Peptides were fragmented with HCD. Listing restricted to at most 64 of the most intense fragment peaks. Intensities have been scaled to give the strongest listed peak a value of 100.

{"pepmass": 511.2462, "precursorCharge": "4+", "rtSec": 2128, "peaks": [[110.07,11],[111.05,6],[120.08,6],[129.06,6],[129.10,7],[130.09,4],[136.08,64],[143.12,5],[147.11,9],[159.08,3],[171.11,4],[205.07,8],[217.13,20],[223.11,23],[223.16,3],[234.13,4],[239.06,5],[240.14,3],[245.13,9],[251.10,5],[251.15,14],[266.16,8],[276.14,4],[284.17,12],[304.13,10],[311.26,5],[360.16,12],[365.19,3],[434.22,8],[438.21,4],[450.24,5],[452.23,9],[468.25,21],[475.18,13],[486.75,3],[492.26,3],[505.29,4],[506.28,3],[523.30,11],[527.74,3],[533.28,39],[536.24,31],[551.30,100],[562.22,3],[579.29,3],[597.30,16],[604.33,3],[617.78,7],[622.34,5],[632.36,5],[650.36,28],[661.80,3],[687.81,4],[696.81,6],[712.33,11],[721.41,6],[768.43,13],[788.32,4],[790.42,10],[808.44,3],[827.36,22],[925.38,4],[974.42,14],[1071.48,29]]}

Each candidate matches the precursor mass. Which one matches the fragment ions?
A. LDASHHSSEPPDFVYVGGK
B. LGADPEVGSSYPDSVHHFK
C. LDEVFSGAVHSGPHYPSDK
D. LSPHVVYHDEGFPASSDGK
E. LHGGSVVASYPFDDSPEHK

Answer E: LHGGSVVASYPFDDSPEHK.

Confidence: very high, 99%
Explained peaks: 110.07 [imm. H]; 120.08 [imm. F]; 129.10 [y1-H2O]; 130.09 [y1-NH3]; 136.08 [imm. Y]; 143.12 [VA-CO internal]; 147.11 [y1]; 159.08 [AS internal]; 171.11 [VA internal]; 217.13 [PF-CO internal]; 223.11 [SY-CO internal]; 223.16 [a2]; 245.13 [PF internal]; 251.10 [SY internal]; 251.15 [b2]; 266.16 [y2-H2O]; 284.17 [y2]; 360.16 [PFD internal]; 365.19 [b4]; 434.22 [b5-H2O]; 452.23 [b5]; 475.18 [PFDD internal]; 492.26 [y4-H2O]; 523.30 [a6]; 533.28 [b6-H2O]; 536.24 [y9²⁺]; 551.30 [b6]; 562.22 [PFDDS internal]; 579.29 [y5-H2O]; 597.30 [y5]; 617.78 [y10²⁺]; 632.36 [b7-H2O]; 650.36 [b7]; 687.81 [y12-H2O²⁺]; 696.81 [y12²⁺]; 712.33 [y6]; 721.41 [b8]; 790.42 [b9-H2O]; 808.44 [b9]; 827.36 [y7]; 974.42 [y8]; 1071.48 [y9]